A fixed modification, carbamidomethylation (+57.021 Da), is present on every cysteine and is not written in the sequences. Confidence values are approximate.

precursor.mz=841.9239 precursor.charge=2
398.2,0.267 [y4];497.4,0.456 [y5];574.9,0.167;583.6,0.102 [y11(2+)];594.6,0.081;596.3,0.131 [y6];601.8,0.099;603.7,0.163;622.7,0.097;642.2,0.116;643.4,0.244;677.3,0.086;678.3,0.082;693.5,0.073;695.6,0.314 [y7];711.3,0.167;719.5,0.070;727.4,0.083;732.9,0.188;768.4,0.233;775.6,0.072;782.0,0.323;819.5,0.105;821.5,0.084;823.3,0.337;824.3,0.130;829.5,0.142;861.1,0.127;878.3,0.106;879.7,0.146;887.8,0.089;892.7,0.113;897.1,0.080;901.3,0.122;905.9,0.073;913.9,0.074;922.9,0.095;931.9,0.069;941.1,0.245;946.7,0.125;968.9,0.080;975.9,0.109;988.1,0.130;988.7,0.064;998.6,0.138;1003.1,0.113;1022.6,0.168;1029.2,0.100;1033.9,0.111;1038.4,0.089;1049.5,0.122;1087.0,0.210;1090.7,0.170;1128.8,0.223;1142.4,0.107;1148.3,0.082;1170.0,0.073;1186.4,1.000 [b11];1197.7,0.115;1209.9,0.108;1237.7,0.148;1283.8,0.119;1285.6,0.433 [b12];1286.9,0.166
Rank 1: (-17.03)-QPS(+79.97)AAEDIIVVVPGPK (very likely)
Mods: cyclisation to pyroglutamate on the N-terminus and phosphorylation on S3
Formula: C73H120N17O26P
Calculated mass: 1681.8328 Da
Error: +0.3 ppm
Explained intensity: 27%
Bonds covered: 5 of 15
Neutral mass: 1681.833 Da

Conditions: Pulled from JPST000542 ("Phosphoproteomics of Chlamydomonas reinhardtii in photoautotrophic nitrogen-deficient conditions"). The study asks which phosphorylation events depend on the kinase TAR1 in Chlamydomonas reinhardtii under photoautotrophic nitrogen-deficient conditions with air containing 5% CO2. Wild type, the tar1-1 mutant and a third line (C1, probably a complemented line) were sampled at 0, 0.5 and 6 h, with four replicates each, for phosphoproteomics. Sample conditions: organism: Chlamydomonas reinhardtii; material: cells; genotype: wild type; medium: photoautotrophic, nitrogen-deficient, air with 5% CO2. Digestion protease: trypsin. Source instrument: LTQ Orbitrap. Fragment masses are of low resolution, good to about 0.5 m/z.